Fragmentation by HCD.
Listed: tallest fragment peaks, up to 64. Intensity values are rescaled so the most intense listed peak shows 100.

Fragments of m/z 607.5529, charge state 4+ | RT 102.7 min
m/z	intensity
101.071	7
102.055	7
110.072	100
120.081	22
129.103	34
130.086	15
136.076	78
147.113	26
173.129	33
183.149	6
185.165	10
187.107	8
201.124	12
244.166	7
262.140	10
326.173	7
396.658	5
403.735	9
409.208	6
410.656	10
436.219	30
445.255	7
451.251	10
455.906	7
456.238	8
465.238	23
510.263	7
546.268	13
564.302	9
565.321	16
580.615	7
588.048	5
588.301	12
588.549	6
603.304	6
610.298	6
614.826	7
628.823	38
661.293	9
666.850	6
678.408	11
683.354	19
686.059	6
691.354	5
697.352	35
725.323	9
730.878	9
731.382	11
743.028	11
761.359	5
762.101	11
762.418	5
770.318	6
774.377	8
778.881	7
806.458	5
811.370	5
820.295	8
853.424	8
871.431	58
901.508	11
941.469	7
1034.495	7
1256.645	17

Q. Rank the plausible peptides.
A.
1. SLARHLQTYGEHYPLDHFDK (99%)

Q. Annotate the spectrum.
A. Imm-Q 101.071 | Imm-E 102.055 | Imm-H 110.072 | Imm-F 120.081 | y1-H2O 129.103 | y1-NH3 130.086 | Imm-Y 136.076 | y1 147.113 | a2 173.129 | b2 201.124 | a3 244.166 | y2 262.140 | int(PLD) 326.173 | b7 2+ 403.735 | y3 409.208 | y7 2+ 436.219 | b8-H2O 2+ 445.255 | b12 3+ 465.238 | y4 546.268 | b10 2+ 564.302 | b5 565.321 | int(PLDHF) 610.298 | b11 2+ 628.823 | y5 661.293 | b6 678.408 | b12 2+ 697.352 | int(PLDHFD) 725.323 | y18 3+ 743.028 | y6 774.377 | b13 2+ 778.881 | b7 806.458 | y13 2+ 811.370 | y7-H2O 853.424 | y7 871.431 | b16 2+ 941.469 | y8 1034.495 | b11 1256.645

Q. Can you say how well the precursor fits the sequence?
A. Theory gives m/z 607.5515; the error is then +2.4 ppm.

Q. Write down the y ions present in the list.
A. y1, y2, y3, y4, y5, y6, y7, y8, y13 and y18.

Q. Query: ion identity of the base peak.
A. The m/z 110.072 peak is Imm-H, meaning the immonium ion of histidine.

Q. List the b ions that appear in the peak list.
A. b2, b5, b6, b7, b10, b11, b12, b13 and b16.